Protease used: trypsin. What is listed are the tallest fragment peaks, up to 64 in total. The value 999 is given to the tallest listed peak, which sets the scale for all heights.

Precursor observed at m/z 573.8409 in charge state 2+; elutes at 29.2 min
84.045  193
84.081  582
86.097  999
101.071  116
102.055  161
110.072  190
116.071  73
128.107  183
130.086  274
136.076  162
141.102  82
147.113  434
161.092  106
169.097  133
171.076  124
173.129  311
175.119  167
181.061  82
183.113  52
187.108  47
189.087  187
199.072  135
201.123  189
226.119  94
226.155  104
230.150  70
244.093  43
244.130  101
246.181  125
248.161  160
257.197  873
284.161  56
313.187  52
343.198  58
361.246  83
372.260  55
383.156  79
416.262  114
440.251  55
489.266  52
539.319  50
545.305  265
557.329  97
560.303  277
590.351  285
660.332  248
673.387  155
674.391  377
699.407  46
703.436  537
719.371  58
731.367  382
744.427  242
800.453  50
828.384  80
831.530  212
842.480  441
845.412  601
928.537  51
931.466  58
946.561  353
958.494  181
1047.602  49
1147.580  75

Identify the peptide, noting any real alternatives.
1. VTDKLTQLTK: 99%

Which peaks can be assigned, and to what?
m/z 84.045: Imm-Q-17
m/z 84.081: Imm-K-17
m/z 86.097: Imm-L/I
m/z 101.071: Imm-Q
m/z 130.086: y1-17
m/z 147.113: y1
m/z 173.129: a2
m/z 183.113: b2-18
m/z 201.123: b2
m/z 230.150: y2-18
m/z 248.161: y2
m/z 343.198: int LTQ
m/z 361.246: y3
m/z 539.319: b5-18
m/z 557.329: b5
m/z 590.351: y5
m/z 703.436: y6
m/z 831.530: y7
m/z 946.561: y8
m/z 1047.602: y9
Likely also present: ESSPALANEVK (2+), giving y2 246.181, y4 489.266, y5 560.303, y6 673.387, y7 744.427